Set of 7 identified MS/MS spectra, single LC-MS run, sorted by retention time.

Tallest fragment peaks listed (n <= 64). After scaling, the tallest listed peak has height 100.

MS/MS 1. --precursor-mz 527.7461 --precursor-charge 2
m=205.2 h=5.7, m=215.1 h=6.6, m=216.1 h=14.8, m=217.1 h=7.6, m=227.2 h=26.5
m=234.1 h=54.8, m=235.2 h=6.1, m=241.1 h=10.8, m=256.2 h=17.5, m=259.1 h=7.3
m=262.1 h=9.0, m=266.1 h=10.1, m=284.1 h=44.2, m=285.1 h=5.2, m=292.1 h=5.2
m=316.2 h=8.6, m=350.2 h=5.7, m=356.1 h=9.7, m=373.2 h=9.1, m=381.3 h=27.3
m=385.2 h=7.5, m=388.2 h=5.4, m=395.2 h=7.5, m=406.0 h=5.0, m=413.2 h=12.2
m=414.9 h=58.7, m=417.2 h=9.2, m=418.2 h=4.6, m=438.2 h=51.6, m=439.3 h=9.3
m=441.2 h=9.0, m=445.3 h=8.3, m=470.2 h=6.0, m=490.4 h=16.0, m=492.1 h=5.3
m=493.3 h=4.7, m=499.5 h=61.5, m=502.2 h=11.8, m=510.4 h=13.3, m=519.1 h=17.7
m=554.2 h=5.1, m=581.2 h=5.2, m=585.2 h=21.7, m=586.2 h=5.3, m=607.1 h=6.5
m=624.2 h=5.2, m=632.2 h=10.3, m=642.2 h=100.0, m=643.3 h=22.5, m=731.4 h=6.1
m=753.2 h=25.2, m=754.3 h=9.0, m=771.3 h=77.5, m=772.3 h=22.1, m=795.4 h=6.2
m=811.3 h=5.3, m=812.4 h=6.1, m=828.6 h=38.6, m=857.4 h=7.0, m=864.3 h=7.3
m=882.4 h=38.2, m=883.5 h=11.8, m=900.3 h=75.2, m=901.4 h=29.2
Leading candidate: GPEEGFGFSK, 0.99
Ion assignments:
m=205.2 h=5.7 ?, m=215.1 h=6.6 ?, m=216.1 h=14.8 y2-H2O+, m=217.1 h=7.6 ?, m=227.2 h=26.5 ?
m=234.1 h=54.8 y2+, m=235.2 h=6.1 ?, m=241.1 h=10.8 ?, m=256.2 h=17.5 a3+, m=259.1 h=7.3 ?
m=262.1 h=9.0 ?, m=266.1 h=10.1 b3-H2O+, m=284.1 h=44.2 b3+, m=285.1 h=5.2 ?, m=292.1 h=5.2 ?
m=316.2 h=8.6 ?, m=350.2 h=5.7 ?, m=356.1 h=9.7 ?, m=373.2 h=9.1 ?, m=381.3 h=27.3 y3+
m=385.2 h=7.5 a4+, m=388.2 h=5.4 ?, m=395.2 h=7.5 b4-H2O+, m=406.0 h=5.0 ?, m=413.2 h=12.2 b4+
m=414.9 h=58.7 ?, m=417.2 h=9.2 ?, m=418.2 h=4.6 ?, m=438.2 h=51.6 y4+, m=439.3 h=9.3 y4+ isotope
m=441.2 h=9.0 ?, m=445.3 h=8.3 ?, m=470.2 h=6.0 b5+, m=490.4 h=16.0 ?, m=492.1 h=5.3 ?
m=493.3 h=4.7 ?, m=499.5 h=61.5 y9++, m=502.2 h=11.8 ?, m=510.4 h=13.3 ?, m=519.1 h=17.7 ?
m=554.2 h=5.1 ?, m=581.2 h=5.2 ?, m=585.2 h=21.7 y5+, m=586.2 h=5.3 y5+ isotope, m=607.1 h=6.5 ?
m=624.2 h=5.2 y6-H2O+, m=632.2 h=10.3 ?, m=642.2 h=100.0 y6+, m=643.3 h=22.5 y6+ isotope, m=731.4 h=6.1 ?
m=753.2 h=25.2 ?, m=754.3 h=9.0 ?, m=771.3 h=77.5 y7+, m=772.3 h=22.1 y7+ isotope, m=795.4 h=6.2 ?
m=811.3 h=5.3 ?, m=812.4 h=6.1 ?, m=828.6 h=38.6 ?, m=857.4 h=7.0 ?, m=864.3 h=7.3 ?
m=882.4 h=38.2 ?, m=883.5 h=11.8 ?, m=900.3 h=75.2 y8+, m=901.4 h=29.2 y8+ isotope

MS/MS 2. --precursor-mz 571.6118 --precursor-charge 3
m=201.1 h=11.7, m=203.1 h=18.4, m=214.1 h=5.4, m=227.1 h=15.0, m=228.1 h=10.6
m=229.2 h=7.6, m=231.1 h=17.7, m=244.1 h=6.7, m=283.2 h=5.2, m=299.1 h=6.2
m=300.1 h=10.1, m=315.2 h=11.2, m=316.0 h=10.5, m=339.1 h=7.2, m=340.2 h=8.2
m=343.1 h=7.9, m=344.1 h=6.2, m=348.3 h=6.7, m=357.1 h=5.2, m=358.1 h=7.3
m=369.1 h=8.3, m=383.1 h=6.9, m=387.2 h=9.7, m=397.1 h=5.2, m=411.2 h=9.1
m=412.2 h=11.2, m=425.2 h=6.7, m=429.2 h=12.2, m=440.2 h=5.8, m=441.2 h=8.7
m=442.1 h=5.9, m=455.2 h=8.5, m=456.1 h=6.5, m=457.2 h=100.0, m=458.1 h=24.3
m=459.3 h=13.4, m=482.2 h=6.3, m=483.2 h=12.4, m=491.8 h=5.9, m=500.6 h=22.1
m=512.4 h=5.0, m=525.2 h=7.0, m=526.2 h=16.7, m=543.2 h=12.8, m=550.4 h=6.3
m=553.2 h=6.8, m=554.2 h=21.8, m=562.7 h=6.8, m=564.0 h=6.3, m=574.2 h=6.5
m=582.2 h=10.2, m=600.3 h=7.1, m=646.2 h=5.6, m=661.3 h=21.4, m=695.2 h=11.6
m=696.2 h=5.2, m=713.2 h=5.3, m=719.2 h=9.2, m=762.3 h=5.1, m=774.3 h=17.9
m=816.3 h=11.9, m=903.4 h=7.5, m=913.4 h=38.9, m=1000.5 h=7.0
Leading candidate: SNHSSSIPELSDNGIR, 0.99
Ion assignments:
m=201.1 h=11.7 ?, m=203.1 h=18.4 ?, m=214.1 h=5.4 ?, m=227.1 h=15.0 ?, m=228.1 h=10.6 ?
m=229.2 h=7.6 ?, m=231.1 h=17.7 ?, m=244.1 h=6.7 ?, m=283.2 h=5.2 ?, m=299.1 h=6.2 ?
m=300.1 h=10.1 ?, m=315.2 h=11.2 ?, m=316.0 h=10.5 ?, m=339.1 h=7.2 b3+, m=340.2 h=8.2 ?
m=343.1 h=7.9 ?, m=344.1 h=6.2 ?, m=348.3 h=6.7 ?, m=357.1 h=5.2 ?, m=358.1 h=7.3 ?
m=369.1 h=8.3 ?, m=383.1 h=6.9 ?, m=387.2 h=9.7 ?, m=397.1 h=5.2 ?, m=411.2 h=9.1 ?
m=412.2 h=11.2 ?, m=425.2 h=6.7 ?, m=429.2 h=12.2 ?, m=440.2 h=5.8 ?, m=441.2 h=8.7 y4-H2O+
m=442.1 h=5.9 ?, m=455.2 h=8.5 ?, m=456.1 h=6.5 ?, m=457.2 h=100.0 ?, m=458.1 h=24.3 ?
m=459.3 h=13.4 ?, m=482.2 h=6.3 ?, m=483.2 h=12.4 ?, m=491.8 h=5.9 ?, m=500.6 h=22.1 y9++
m=512.4 h=5.0 ?, m=525.2 h=7.0 ?, m=526.2 h=16.7 ?, m=543.2 h=12.8 ?, m=550.4 h=6.3 ?
m=553.2 h=6.8 ?, m=554.2 h=21.8 ?, m=562.7 h=6.8 ?, m=564.0 h=6.3 ?, m=574.2 h=6.5 y5+
m=582.2 h=10.2 b6-H2O+, m=600.3 h=7.1 b6+, m=646.2 h=5.6 ?, m=661.3 h=21.4 y6+, m=695.2 h=11.6 b7-H2O+
m=696.2 h=5.2 ?, m=713.2 h=5.3 ?, m=719.2 h=9.2 ?, m=762.3 h=5.1 ?, m=774.3 h=17.9 y7+
m=816.3 h=11.9 ?, m=903.4 h=7.5 y8+, m=913.4 h=38.9 ?, m=1000.5 h=7.0 y9+

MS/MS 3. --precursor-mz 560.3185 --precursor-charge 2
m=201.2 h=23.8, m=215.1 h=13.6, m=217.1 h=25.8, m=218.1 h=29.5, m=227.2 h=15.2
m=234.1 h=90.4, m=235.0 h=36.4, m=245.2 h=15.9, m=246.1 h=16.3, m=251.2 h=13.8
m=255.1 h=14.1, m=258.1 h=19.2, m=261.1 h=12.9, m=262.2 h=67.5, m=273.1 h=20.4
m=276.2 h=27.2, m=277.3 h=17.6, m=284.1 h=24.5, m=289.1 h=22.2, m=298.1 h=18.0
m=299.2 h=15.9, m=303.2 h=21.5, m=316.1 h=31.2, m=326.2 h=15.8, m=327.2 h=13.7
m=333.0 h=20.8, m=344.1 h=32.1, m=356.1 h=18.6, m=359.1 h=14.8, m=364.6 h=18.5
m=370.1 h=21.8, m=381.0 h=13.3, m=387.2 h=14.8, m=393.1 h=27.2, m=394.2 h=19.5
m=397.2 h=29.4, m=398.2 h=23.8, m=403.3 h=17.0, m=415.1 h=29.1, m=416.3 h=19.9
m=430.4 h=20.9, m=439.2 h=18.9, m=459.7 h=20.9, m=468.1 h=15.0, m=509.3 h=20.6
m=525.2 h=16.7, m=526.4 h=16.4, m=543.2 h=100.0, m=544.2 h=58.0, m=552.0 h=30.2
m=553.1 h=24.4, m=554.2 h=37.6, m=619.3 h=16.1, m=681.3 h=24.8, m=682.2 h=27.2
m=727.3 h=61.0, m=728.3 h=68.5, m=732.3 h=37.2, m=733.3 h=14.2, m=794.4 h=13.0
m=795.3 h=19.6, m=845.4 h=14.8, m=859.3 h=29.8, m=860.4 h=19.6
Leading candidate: [Gln->pyro-Glu]-QTILQHIQR, 0.90
Ion assignments:
m=201.2 h=23.8 ?, m=215.1 h=13.6 ?, m=217.1 h=25.8 ?, m=218.1 h=29.5 ?, m=227.2 h=15.2 ?
m=234.1 h=90.4 ?, m=235.0 h=36.4 ?, m=245.2 h=15.9 ?, m=246.1 h=16.3 ?, m=251.2 h=13.8 ?
m=255.1 h=14.1 ?, m=258.1 h=19.2 ?, m=261.1 h=12.9 ?, m=262.2 h=67.5 ?, m=273.1 h=20.4 ?
m=276.2 h=27.2 ?, m=277.3 h=17.6 ?, m=284.1 h=24.5 ?, m=289.1 h=22.2 ?, m=298.1 h=18.0 a3+
m=299.2 h=15.9 ?, m=303.2 h=21.5 y2+, m=316.1 h=31.2 ?, m=326.2 h=15.8 b3+, m=327.2 h=13.7 ?
m=333.0 h=20.8 ?, m=344.1 h=32.1 ?, m=356.1 h=18.6 ?, m=359.1 h=14.8 ?, m=364.6 h=18.5 ?
m=370.1 h=21.8 ?, m=381.0 h=13.3 ?, m=387.2 h=14.8 ?, m=393.1 h=27.2 ?, m=394.2 h=19.5 ?
m=397.2 h=29.4 ?, m=398.2 h=23.8 ?, m=403.3 h=17.0 ?, m=415.1 h=29.1 ?, m=416.3 h=19.9 ?
m=430.4 h=20.9 ?, m=439.2 h=18.9 b4+, m=459.7 h=20.9 ?, m=468.1 h=15.0 ?, m=509.3 h=20.6 ?
m=525.2 h=16.7 ?, m=526.4 h=16.4 ?, m=543.2 h=100.0 ?, m=544.2 h=58.0 ?, m=552.0 h=30.2 ?
m=553.1 h=24.4 ?, m=554.2 h=37.6 ?, m=619.3 h=16.1 ?, m=681.3 h=24.8 y5+, m=682.2 h=27.2 ?
m=727.3 h=61.0 ?, m=728.3 h=68.5 ?, m=732.3 h=37.2 ?, m=733.3 h=14.2 ?, m=794.4 h=13.0 y6+
m=795.3 h=19.6 ?, m=845.4 h=14.8 ?, m=859.3 h=29.8 ?, m=860.4 h=19.6 ?

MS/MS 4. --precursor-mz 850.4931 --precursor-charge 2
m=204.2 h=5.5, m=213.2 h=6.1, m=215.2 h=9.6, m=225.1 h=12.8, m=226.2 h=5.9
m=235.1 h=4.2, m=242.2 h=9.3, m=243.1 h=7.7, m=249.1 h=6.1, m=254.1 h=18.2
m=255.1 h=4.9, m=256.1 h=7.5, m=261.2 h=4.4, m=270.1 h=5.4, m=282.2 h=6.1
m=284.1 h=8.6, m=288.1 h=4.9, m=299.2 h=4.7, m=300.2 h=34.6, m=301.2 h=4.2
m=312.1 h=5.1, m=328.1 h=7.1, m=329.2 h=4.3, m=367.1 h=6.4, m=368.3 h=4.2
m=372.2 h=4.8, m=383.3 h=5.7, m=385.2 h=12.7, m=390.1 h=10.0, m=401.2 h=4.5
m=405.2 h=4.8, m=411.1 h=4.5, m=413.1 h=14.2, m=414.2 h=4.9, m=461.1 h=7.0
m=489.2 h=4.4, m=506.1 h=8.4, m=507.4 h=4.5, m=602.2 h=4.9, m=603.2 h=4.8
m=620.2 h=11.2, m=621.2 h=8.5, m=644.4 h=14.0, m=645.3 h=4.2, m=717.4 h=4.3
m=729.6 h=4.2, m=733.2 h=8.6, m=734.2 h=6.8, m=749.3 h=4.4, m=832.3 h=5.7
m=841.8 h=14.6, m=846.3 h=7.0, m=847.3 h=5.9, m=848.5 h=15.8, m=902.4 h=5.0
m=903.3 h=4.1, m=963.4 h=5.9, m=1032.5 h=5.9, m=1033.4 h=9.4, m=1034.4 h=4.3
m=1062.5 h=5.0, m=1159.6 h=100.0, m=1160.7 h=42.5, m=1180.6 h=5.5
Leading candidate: ELGLKPVDVFLVSAGR, 0.99
Ion assignments:
m=204.2 h=5.5 ?, m=213.2 h=6.1 ?, m=215.2 h=9.6 a2+ or y2-NH3+, m=225.1 h=12.8 b2-H2O+, m=226.2 h=5.9 ?
m=235.1 h=4.2 ?, m=242.2 h=9.3 ?, m=243.1 h=7.7 b2+, m=249.1 h=6.1 ?, m=254.1 h=18.2 ?
m=255.1 h=4.9 ?, m=256.1 h=7.5 ?, m=261.2 h=4.4 ?, m=270.1 h=5.4 ?, m=282.2 h=6.1 b3-H2O+
m=284.1 h=8.6 ?, m=288.1 h=4.9 ?, m=299.2 h=4.7 ?, m=300.2 h=34.6 b3+, m=301.2 h=4.2 ?
m=312.1 h=5.1 ?, m=328.1 h=7.1 ?, m=329.2 h=4.3 ?, m=367.1 h=6.4 ?, m=368.3 h=4.2 ?
m=372.2 h=4.8 y4-H2O+, m=383.3 h=5.7 ?, m=385.2 h=12.7 a4+, m=390.1 h=10.0 y4+, m=401.2 h=4.5 ?
m=405.2 h=4.8 ?, m=411.1 h=4.5 ?, m=413.1 h=14.2 b4+, m=414.2 h=4.9 b4+ isotope, m=461.1 h=7.0 ?
m=489.2 h=4.4 y5+, m=506.1 h=8.4 ?, m=507.4 h=4.5 ?, m=602.2 h=4.9 y6+, m=603.2 h=4.8 ?
m=620.2 h=11.2 b6-H2O+, m=621.2 h=8.5 ?, m=644.4 h=14.0 y12++, m=645.3 h=4.2 ?, m=717.4 h=4.3 ?
m=729.6 h=4.2 ?, m=733.2 h=8.6 ?, m=734.2 h=6.8 ?, m=749.3 h=4.4 y7+, m=832.3 h=5.7 ?
m=841.8 h=14.6 ?, m=846.3 h=7.0 ?, m=847.3 h=5.9 ?, m=848.5 h=15.8 y8+, m=902.4 h=5.0 ?
m=903.3 h=4.1 ?, m=963.4 h=5.9 y9+, m=1032.5 h=5.9 ?, m=1033.4 h=9.4 ?, m=1034.4 h=4.3 ?
m=1062.5 h=5.0 y10+, m=1159.6 h=100.0 y11+, m=1160.7 h=42.5 y11+ isotope, m=1180.6 h=5.5 ?

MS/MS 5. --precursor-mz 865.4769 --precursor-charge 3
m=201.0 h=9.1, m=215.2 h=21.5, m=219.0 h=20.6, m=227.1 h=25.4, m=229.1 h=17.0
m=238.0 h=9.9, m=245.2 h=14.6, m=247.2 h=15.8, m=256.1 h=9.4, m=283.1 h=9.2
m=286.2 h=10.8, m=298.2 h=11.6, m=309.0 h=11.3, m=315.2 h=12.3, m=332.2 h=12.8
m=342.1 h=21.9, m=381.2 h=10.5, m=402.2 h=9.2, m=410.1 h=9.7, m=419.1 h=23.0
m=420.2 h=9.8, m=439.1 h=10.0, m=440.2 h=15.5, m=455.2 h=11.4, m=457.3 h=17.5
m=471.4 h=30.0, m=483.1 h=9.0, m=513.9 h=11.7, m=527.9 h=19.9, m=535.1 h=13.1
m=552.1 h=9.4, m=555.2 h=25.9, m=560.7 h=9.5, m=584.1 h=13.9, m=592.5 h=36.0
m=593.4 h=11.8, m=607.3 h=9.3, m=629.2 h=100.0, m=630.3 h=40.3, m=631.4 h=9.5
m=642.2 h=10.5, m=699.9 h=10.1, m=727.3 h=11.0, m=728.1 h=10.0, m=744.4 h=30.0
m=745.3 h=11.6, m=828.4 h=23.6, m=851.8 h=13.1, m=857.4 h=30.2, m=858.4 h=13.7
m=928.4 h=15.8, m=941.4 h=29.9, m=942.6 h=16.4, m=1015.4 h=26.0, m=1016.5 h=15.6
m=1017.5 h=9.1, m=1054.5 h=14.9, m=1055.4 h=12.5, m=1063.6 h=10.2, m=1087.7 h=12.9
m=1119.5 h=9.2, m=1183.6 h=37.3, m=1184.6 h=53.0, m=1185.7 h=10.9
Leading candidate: TLAM[Oxidation]KPAVLLLDEPASALDPISNAK, 0.99
Ion assignments:
m=201.0 h=9.1 y2-NH3+, m=215.2 h=21.5 b2+, m=219.0 h=20.6 ?, m=227.1 h=25.4 ?, m=229.1 h=17.0 ?
m=238.0 h=9.9 ?, m=245.2 h=14.6 ?, m=247.2 h=15.8 ?, m=256.1 h=9.4 ?, m=283.1 h=9.2 ?
m=286.2 h=10.8 b3+, m=298.2 h=11.6 ?, m=309.0 h=11.3 ?, m=315.2 h=12.3 y6++ or y3-NH3+, m=332.2 h=12.8 y3+
m=342.1 h=21.9 ?, m=381.2 h=10.5 ?, m=402.2 h=9.2 ?, m=410.1 h=9.7 ?, m=419.1 h=23.0 y4+
m=420.2 h=9.8 ?, m=439.1 h=10.0 ?, m=440.2 h=15.5 ?, m=455.2 h=11.4 ?, m=457.3 h=17.5 ?
m=471.4 h=30.0 b9++, m=483.1 h=9.0 ?, m=513.9 h=11.7 ?, m=527.9 h=19.9 b10++, m=535.1 h=13.1 ?
m=552.1 h=9.4 ?, m=555.2 h=25.9 ?, m=560.7 h=9.5 ?, m=584.1 h=13.9 ?, m=592.5 h=36.0 y12++
m=593.4 h=11.8 ?, m=607.3 h=9.3 ?, m=629.2 h=100.0 y6+, m=630.3 h=40.3 y6+ isotope, m=631.4 h=9.5 ?
m=642.2 h=10.5 ?, m=699.9 h=10.1 ?, m=727.3 h=11.0 y7-NH3+, m=728.1 h=10.0 ?, m=744.4 h=30.0 y7+
m=745.3 h=11.6 y7+ isotope, m=828.4 h=23.6 b8+, m=851.8 h=13.1 ?, m=857.4 h=30.2 y8+, m=858.4 h=13.7 y8+ isotope
m=928.4 h=15.8 y9+, m=941.4 h=29.9 b9+, m=942.6 h=16.4 ?, m=1015.4 h=26.0 y10+, m=1016.5 h=15.6 y10+ isotope
m=1017.5 h=9.1 ?, m=1054.5 h=14.9 b10+, m=1055.4 h=12.5 b10+ isotope, m=1063.6 h=10.2 ?, m=1087.7 h=12.9 ?
m=1119.5 h=9.2 ?, m=1183.6 h=37.3 y12+, m=1184.6 h=53.0 ?, m=1185.7 h=10.9 ?

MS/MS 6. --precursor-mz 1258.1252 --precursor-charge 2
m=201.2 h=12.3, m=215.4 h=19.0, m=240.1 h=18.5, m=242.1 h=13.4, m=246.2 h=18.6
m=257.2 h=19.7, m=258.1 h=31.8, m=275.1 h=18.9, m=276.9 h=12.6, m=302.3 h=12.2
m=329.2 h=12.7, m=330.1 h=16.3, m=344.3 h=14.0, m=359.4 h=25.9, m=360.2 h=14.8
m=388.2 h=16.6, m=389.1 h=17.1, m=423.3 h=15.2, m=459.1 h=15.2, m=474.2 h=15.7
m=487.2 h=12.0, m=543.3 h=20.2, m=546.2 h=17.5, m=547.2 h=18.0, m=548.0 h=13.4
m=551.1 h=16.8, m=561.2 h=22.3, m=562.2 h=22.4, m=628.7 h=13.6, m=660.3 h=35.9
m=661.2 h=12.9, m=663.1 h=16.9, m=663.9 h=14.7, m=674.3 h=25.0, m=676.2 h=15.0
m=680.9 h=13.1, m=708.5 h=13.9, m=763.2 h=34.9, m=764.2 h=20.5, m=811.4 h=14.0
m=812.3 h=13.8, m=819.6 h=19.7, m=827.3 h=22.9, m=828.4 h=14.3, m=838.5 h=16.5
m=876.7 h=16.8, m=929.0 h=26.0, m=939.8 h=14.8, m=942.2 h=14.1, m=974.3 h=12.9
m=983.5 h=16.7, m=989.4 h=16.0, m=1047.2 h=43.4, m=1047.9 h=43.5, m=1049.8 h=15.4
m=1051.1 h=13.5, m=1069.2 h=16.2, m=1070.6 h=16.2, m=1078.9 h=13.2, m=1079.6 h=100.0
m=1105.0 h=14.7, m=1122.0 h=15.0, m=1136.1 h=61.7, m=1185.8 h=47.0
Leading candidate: YGSDKPDTRFDMLLTDVSDIVK, 0.99
Ion assignments:
m=201.2 h=12.3 ?, m=215.4 h=19.0 ?, m=240.1 h=18.5 ?, m=242.1 h=13.4 ?, m=246.2 h=18.6 y2+
m=257.2 h=19.7 ?, m=258.1 h=31.8 ?, m=275.1 h=18.9 ?, m=276.9 h=12.6 ?, m=302.3 h=12.2 ?
m=329.2 h=12.7 ?, m=330.1 h=16.3 ?, m=344.3 h=14.0 ?, m=359.4 h=25.9 y3+, m=360.2 h=14.8 ?
m=388.2 h=16.6 ?, m=389.1 h=17.1 ?, m=423.3 h=15.2 ?, m=459.1 h=15.2 ?, m=474.2 h=15.7 y4+
m=487.2 h=12.0 ?, m=543.3 h=20.2 y5-H2O+, m=546.2 h=17.5 ?, m=547.2 h=18.0 ?, m=548.0 h=13.4 ?
m=551.1 h=16.8 b5+, m=561.2 h=22.3 y5+, m=562.2 h=22.4 ?, m=628.7 h=13.6 ?, m=660.3 h=35.9 y6+
m=661.2 h=12.9 y6+ isotope, m=663.1 h=16.9 ?, m=663.9 h=14.7 ?, m=674.3 h=25.0 ?, m=676.2 h=15.0 ?
m=680.9 h=13.1 ?, m=708.5 h=13.9 ?, m=763.2 h=34.9 b7+, m=764.2 h=20.5 b7+ isotope, m=811.4 h=14.0 ?
m=812.3 h=13.8 ?, m=819.6 h=19.7 ?, m=827.3 h=22.9 ?, m=828.4 h=14.3 ?, m=838.5 h=16.5 ?
m=876.7 h=16.8 ?, m=929.0 h=26.0 ?, m=939.8 h=14.8 ?, m=942.2 h=14.1 ?, m=974.3 h=12.9 ?
m=983.5 h=16.7 ?, m=989.4 h=16.0 y9+, m=1047.2 h=43.4 y18++, m=1047.9 h=43.5 ?, m=1049.8 h=15.4 ?
m=1051.1 h=13.5 ?, m=1069.2 h=16.2 ?, m=1070.6 h=16.2 ?, m=1078.9 h=13.2 ?, m=1079.6 h=100.0 ?
m=1105.0 h=14.7 ?, m=1122.0 h=15.0 ?, m=1136.1 h=61.7 ?, m=1185.8 h=47.0 ?

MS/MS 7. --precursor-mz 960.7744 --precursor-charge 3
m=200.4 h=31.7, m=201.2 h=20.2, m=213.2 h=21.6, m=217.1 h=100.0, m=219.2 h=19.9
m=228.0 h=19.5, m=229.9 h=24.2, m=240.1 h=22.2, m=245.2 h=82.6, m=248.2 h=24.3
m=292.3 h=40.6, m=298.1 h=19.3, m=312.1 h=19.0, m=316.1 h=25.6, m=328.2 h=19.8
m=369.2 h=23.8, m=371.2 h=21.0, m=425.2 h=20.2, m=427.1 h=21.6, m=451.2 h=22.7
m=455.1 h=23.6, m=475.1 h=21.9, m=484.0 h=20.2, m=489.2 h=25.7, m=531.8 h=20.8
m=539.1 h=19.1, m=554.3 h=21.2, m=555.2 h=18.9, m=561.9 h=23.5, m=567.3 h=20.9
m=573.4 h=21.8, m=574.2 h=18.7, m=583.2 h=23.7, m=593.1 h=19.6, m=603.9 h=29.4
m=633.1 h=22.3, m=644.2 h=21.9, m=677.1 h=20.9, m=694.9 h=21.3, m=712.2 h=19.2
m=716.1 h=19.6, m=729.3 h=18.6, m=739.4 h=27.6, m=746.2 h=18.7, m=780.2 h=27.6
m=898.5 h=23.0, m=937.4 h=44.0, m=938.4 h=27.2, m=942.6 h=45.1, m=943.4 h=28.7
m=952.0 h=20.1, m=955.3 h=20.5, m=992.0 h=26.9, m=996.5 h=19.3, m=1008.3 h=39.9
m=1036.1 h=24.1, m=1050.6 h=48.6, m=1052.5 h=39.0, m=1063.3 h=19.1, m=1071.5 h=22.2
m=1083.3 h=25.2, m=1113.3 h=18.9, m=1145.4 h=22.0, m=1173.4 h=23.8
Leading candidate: MIYQGFASVYDELMSHAPYDQWTK, 0.90
Ion assignments:
m=200.4 h=31.7 ?, m=201.2 h=20.2 ?, m=213.2 h=21.6 ?, m=217.1 h=100.0 a2+, m=219.2 h=19.9 ?
m=228.0 h=19.5 ?, m=229.9 h=24.2 ?, m=240.1 h=22.2 ?, m=245.2 h=82.6 b2+, m=248.2 h=24.3 y2+
m=292.3 h=40.6 ?, m=298.1 h=19.3 ?, m=312.1 h=19.0 ?, m=316.1 h=25.6 ?, m=328.2 h=19.8 ?
m=369.2 h=23.8 ?, m=371.2 h=21.0 ?, m=425.2 h=20.2 ?, m=427.1 h=21.6 ?, m=451.2 h=22.7 ?
m=455.1 h=23.6 ?, m=475.1 h=21.9 ?, m=484.0 h=20.2 ?, m=489.2 h=25.7 ?, m=531.8 h=20.8 ?
m=539.1 h=19.1 ?, m=554.3 h=21.2 ?, m=555.2 h=18.9 ?, m=561.9 h=23.5 ?, m=567.3 h=20.9 ?
m=573.4 h=21.8 y9++, m=574.2 h=18.7 ?, m=583.2 h=23.7 ?, m=593.1 h=19.6 b5+, m=603.9 h=29.4 ?
m=633.1 h=22.3 ?, m=644.2 h=21.9 ?, m=677.1 h=20.9 ?, m=694.9 h=21.3 ?, m=712.2 h=19.2 ?
m=716.1 h=19.6 ?, m=729.3 h=18.6 ?, m=739.4 h=27.6 ?, m=746.2 h=18.7 ?, m=780.2 h=27.6 ?
m=898.5 h=23.0 b8+, m=937.4 h=44.0 y7+, m=938.4 h=27.2 y7+ isotope, m=942.6 h=45.1 y15++, m=943.4 h=28.7 ?
m=952.0 h=20.1 ?, m=955.3 h=20.5 ?, m=992.0 h=26.9 y16++, m=996.5 h=19.3 ?, m=1008.3 h=39.9 y8+
m=1036.1 h=24.1 ?, m=1050.6 h=48.6 ?, m=1052.5 h=39.0 ?, m=1063.3 h=19.1 ?, m=1071.5 h=22.2 ?
m=1083.3 h=25.2 ?, m=1113.3 h=18.9 ?, m=1145.4 h=22.0 y9+, m=1173.4 h=23.8 y20++

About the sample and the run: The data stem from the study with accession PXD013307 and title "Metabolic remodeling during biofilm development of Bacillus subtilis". The sample is from Bacillus subtilis subsp. subtilis NCIB 3610 = ATCC 6051 = DSM 10. Recorded for this sample: strain: NCIB 3610; material: pellicle biofilm cells; time: 32 h. The enzyme used for digestion was trypsin. Fragmentation technique: HCD. MS2 resolution: low (0.5 m/z tolerance).